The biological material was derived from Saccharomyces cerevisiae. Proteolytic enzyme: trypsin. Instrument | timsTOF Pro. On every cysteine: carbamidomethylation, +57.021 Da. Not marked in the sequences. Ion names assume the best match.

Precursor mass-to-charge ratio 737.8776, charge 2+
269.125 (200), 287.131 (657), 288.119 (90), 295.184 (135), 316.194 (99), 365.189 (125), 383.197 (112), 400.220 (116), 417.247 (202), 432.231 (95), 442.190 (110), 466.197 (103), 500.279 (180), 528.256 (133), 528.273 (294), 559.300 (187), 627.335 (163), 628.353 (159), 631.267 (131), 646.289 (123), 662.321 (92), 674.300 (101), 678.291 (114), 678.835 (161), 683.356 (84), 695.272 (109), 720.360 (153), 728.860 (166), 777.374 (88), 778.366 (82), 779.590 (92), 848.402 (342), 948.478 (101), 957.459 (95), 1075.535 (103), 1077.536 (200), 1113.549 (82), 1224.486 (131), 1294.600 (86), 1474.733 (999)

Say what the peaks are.
559.300 [y4]; 777.374 [y6]; 848.402 [y7]; 1075.535 [y9]; 287.131 [b3]; 400.220 [b4]; 528.273 [b5]; 627.335 [b6]; 678.835 [y12-17^2]; 269.125 [b3-18]; 383.197 [b4-17]; 500.279 [a5]; 728.860 [parent-18^2]; 1474.733 [parent]

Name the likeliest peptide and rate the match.
TNALQVAMSQHFK (confidence 99%)

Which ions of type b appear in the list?
b3, b4, b5 and b6.

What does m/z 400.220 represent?
Identity of m/z 400.220: b4 - the first 4 residues (TNAL), charge 1+.

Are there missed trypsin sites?
The peptide contains none.

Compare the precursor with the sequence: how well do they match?
Using the theoretical m/z of 737.8772, one obtains an error of +0.6 ppm.